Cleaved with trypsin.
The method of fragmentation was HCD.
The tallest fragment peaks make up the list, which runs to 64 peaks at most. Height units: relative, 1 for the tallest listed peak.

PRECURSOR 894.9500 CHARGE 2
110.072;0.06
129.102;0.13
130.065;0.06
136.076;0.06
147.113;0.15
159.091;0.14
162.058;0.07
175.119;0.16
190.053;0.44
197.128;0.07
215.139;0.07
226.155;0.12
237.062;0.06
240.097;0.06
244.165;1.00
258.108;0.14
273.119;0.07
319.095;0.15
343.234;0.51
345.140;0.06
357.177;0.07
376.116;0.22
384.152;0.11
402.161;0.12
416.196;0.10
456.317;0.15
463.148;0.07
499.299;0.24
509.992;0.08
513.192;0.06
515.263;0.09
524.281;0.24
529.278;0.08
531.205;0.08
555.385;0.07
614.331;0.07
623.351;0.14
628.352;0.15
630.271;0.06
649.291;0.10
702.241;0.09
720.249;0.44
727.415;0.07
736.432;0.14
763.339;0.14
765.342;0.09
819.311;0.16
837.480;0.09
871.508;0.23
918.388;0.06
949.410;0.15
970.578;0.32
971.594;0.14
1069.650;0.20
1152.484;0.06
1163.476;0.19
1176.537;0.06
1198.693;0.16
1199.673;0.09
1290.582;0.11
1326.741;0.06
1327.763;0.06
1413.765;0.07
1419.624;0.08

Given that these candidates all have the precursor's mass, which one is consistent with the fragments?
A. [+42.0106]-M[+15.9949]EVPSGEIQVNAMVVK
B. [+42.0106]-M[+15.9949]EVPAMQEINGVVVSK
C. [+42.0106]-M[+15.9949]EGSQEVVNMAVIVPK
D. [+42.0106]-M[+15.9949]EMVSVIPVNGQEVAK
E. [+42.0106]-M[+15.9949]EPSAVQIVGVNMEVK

[+42.0106]-M[+15.9949]EGSQEVVNMAVIVPK, labeled C. b and y ions matched to peaks: 3 for A, 3 for B, 19 for C, 3 for D and 3 for E.

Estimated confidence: 99%
Ions assigned:
m/z 147.113: y1
m/z 244.165: y2
m/z 343.234: y3
m/z 456.317: y4
m/z 555.385: y5
m/z 871.508: y8
m/z 970.578: y9
m/z 1069.650: y10
m/z 1198.693: y11
m/z 1326.741: y12
m/z 1413.765: y13
m/z 190.053: b1
m/z 319.095: b2
m/z 376.116: b3
m/z 463.148: b4
m/z 720.249: b6
m/z 819.311: b7
m/z 918.388: b8
m/z 1163.476: b10
m/z 129.102: y1-H2O
m/z 226.155: y2-H2O
m/z 702.241: b6-H2O
m/z 162.058: a1
m/z 197.128: int(VP)
m/z 240.097: int(QE-H2O)
m/z 258.108: int(QE)
m/z 273.119: int(GSQ)
m/z 345.140: int(SQE)
m/z 357.177: int(QEV)
m/z 402.161: int(EGSQ)
m/z 416.196: int(VNMA)